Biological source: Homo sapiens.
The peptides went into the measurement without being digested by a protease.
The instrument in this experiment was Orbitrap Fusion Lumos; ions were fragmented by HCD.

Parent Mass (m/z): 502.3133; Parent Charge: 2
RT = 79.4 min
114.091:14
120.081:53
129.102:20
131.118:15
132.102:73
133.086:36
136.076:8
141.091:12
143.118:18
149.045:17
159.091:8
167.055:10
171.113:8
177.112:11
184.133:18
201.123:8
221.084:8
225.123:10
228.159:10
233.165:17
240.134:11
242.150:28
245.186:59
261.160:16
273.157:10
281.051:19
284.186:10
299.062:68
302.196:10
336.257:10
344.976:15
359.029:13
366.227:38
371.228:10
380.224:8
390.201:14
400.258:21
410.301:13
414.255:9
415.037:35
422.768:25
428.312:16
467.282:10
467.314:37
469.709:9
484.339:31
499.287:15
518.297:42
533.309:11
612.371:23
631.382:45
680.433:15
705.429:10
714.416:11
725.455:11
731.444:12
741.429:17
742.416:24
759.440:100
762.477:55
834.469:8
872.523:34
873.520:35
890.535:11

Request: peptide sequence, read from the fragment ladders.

Neutral mass 1002.612 Da (precursor m/z 502.3133, 2+).

y ions read from the C-terminal end; the starting point is water plus a proton (19.018):
y1 132.102: +113.084 = L/I
y2 245.186: +113.084 = L/I
y ion 762.477: +517.291 = an open gap
y ion 890.535: +128.058 = Q
Step from the last y ion to MH+: 113.08 = L/I

b series | from N-terminus | start H+ (1.007):
b2 242.150: +241.143 = a gap (could be L/I + Q, in either order)
b4 499.287: +257.137 = a gap (could be E + K, or R + T, in either order)
b5 612.371: +113.084 = L/I
b6 759.440: +147.069 = F
b7 872.523: +113.083 = L/I
Step from the last b ion to MH+ less water: 113.09 = L/I

These singly charged ions give only part of the sequence: LQ<257.137>LFLL. I and L are not distinguished.

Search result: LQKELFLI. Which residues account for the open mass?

257.137 Da is KE, whose residues add up to 257.138.
Total: 1002.611 Da calculated, 1002.612 Da from the precursor.

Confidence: 0.99
Peak assignments:
132.102 → y1
245.186 → y2
762.477 → y6
890.535 → y7
242.150 → b2
499.287 → b4
612.371 → b5
759.440 → b6
380.224 → b6++
872.523 → b7
114.091 → y1-H2O
225.123 → b2-NH3
741.429 → b6-H2O
742.416 → b6-NH3
731.444 → a6
371.228 → int KEL
390.201 → int ELF
518.297 → int KELF
120.081 → immonium F
873.520 → b7 M+1